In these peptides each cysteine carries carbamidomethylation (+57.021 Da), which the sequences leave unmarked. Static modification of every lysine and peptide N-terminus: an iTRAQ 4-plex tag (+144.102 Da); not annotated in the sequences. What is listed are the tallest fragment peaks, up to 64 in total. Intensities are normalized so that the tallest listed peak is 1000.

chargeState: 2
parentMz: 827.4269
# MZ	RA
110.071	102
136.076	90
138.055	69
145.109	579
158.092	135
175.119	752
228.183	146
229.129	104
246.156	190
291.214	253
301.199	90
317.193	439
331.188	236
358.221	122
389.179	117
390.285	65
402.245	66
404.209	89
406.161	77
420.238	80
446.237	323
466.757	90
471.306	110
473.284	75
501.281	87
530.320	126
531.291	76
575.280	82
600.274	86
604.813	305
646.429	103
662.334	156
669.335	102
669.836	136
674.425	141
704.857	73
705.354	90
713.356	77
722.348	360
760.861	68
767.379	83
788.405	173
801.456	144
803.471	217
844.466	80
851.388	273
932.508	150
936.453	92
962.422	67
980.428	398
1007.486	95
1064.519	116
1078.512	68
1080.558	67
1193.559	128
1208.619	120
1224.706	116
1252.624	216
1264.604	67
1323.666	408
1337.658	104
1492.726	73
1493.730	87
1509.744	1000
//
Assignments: y1 (175.119); y2 (246.156); y3 (317.193); y4 (446.237); y5 (575.280); y6 (722.348); y7 (851.388); y8 (980.428); y9 (1252.624); y10 (1323.666); y10^2 (662.334); b1 (331.188); b3 (674.425); b4 (803.471); b5 (932.508); b5^2 (466.757); b7 (1208.619); b7^2 (604.813); b8 (1337.658); b8^2 (669.335); b9^2 (704.857); y1-NH3 (158.092); y2-NH3 (229.129); y8-H2O (962.422); b6-H2O^2 (531.291); a3 (646.429); internal KE (402.245); internal EEF (406.161); internal AKE (473.284); cleaved tag (145.109); b8^2 isotope (669.836); b9^2 isotope (705.354)
Best match: WAKEEFEEAAR
Certainty: firm, 99%
Theoretical neutral mass: 1652.8402 Da
Error: -0.6 ppm
Protein: Hyaluronidase-5 (Hyal5, Q812F3)
Residues: 186-196
Species: Mus musculus
Observed mass: 1652.839 Da
Residues the ladder does not order: none

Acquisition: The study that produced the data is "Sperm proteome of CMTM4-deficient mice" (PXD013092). The sample was obtained from Mus musculus. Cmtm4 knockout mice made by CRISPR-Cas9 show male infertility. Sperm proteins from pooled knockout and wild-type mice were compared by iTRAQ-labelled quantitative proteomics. Conditions of this sample: material: sperm; itraq mix: Cmtm4 knockout and wild type. Digestion: trypsin. Data acquired on Q Exactive.